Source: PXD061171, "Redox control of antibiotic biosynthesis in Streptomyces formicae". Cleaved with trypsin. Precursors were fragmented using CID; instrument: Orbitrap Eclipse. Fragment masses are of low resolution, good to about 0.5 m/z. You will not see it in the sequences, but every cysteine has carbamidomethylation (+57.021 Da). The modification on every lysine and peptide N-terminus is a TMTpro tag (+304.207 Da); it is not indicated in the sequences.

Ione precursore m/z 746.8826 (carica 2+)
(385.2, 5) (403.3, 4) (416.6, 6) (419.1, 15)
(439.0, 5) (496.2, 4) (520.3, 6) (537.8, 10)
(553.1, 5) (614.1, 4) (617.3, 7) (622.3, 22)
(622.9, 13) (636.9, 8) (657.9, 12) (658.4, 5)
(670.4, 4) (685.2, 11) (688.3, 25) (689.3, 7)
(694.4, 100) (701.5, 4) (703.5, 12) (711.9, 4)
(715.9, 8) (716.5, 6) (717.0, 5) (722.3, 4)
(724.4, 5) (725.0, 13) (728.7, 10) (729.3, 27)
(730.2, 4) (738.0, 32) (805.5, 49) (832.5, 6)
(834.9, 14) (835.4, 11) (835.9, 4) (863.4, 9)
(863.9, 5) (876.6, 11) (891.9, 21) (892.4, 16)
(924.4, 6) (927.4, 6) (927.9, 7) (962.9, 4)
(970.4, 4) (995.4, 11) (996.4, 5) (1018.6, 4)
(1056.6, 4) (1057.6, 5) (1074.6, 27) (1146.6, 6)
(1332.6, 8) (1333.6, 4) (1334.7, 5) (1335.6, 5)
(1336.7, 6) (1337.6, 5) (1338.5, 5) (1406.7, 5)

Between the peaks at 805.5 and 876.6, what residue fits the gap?
The residue mass of alanine (A) is 71.0, which matches the gap of 71.1.

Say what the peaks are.
y4 (419.1); y5 (520.3); y6 (617.3); y7 (688.3); b5 (805.5); b6 (876.6); b8 (1074.6); b8++ (537.8); b10++ (636.9); b11++ (694.4); y7-H2O (670.4); b8-H2O (1056.6); b8-NH3 (1057.6); p-H2O++ (738.0); y7 M+1 (689.3)

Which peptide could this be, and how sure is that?
RAASDAPTPTDS
Match confidence: high

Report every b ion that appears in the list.
b5, b6, b8, b10 and b11.

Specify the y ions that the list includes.
y4, y5, y6 and y7.

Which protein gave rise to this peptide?
Htaa domain-containing protein (KY5_2269c, A0A291Q726), residues 474 to 485.

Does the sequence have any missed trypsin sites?
No cut occurred after R1, so the count is 1.